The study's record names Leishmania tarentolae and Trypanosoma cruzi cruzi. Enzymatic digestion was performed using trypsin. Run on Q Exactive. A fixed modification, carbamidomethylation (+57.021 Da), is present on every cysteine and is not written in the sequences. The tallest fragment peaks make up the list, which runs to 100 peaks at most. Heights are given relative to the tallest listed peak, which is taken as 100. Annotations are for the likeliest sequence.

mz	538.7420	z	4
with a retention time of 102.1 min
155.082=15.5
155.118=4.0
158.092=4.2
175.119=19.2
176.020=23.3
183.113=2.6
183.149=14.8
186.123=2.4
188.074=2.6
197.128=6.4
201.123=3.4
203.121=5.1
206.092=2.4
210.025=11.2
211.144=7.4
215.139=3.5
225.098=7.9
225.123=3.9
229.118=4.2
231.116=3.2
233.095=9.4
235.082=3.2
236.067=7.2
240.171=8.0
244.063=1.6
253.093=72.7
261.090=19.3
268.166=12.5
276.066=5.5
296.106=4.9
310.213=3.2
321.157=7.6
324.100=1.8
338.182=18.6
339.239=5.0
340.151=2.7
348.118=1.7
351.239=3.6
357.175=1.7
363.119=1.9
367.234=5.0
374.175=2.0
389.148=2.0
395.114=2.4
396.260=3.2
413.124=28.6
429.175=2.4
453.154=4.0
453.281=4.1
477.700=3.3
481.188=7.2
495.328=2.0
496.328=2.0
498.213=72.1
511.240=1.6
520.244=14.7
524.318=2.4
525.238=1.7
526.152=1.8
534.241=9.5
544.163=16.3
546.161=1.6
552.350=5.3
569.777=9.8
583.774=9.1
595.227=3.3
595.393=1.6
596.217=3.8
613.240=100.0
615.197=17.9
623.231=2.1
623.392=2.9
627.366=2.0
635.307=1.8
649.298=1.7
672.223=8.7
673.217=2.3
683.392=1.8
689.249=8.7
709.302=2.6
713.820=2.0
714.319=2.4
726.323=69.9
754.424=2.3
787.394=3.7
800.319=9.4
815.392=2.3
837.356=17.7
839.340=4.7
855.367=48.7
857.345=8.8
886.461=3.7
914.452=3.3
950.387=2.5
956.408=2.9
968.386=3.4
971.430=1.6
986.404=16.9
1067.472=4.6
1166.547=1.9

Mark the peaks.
{"internal GP": 155.08, "y1-NH3": 158.09, "y1": 175.12, "internal PI-CO": 183.15, "internal GK": 186.12, "internal LD-CO": 201.12, "internal VM-CO": 203.12, "internal PI": 211.14, "a2": 225.10, "internal LD": 229.12, "internal VM": 231.12, "internal ME-CO": 233.10, "b2-H2O": 235.08, "b2": 253.09, "internal ME": 261.09, "internal GPI": 268.17, "internal DC": 276.07, "internal CY-CO": 296.11, "internal PIV": 310.21, "y2-NH3": 321.16, "internal CY": 324.10, "y2": 338.18, "internal CMA": 363.12, "internal GPIV": 367.23, "internal MEL": 374.18, "internal LDC": 389.15, "b3-H2O": 395.11, "internal KGPI": 396.26, "b3": 413.12, "b8²⁺": 429.18, "b9²⁺": 477.70, "y3-NH3": 481.19, "y3": 498.21, "b10-H2O²⁺": 525.24, "b4-H2O": 526.15, "b10²⁺": 534.24, "b4": 544.16, "b11²⁺": 583.77, "y4-H2O": 595.23, "y4-NH3": 596.22, "y4": 613.24, "b5": 615.20, "b12²⁺": 649.30, "b6": 672.22, "y5-NH3": 709.30, "b13²⁺": 713.82, "b13²⁺ isotope": 714.32, "y5": 726.32, "b7": 800.32, "y6-H2O": 837.36, "y6": 855.37, "b8": 857.35, "y7": 986.40, "b10": 1067.47, "b11": 1166.55}

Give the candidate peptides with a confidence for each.
DHCMAGKGPIVMELDCYR - 0.99

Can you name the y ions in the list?
y1, y2, y3, y4, y5, y6 and y7.